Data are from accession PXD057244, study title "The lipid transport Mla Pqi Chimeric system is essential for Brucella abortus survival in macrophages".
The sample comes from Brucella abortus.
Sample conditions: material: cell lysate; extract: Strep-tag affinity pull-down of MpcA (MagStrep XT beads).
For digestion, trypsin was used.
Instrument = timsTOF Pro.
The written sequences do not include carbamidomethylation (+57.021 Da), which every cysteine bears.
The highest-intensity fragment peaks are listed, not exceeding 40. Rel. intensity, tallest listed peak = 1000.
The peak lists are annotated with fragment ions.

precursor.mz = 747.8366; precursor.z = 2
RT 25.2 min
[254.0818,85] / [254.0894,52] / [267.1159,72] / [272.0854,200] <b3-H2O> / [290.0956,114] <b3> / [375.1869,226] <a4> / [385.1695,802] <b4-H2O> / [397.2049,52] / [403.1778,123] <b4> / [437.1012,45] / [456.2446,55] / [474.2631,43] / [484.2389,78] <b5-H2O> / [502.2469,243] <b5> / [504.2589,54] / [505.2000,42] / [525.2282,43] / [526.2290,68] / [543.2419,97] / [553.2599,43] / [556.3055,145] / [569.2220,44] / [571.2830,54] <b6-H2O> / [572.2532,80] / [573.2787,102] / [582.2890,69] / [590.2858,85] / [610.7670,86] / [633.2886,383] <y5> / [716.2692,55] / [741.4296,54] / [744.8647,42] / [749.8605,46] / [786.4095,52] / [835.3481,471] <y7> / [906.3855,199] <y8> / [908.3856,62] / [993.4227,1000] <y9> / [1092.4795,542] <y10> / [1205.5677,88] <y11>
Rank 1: DSSLVSASDPEEMK (prob. 90%)
From protein: DUF2853 domain-containing protein (BruAb1_1395, Q57CA8)
Location: 35-48
Organism: Brucella abortus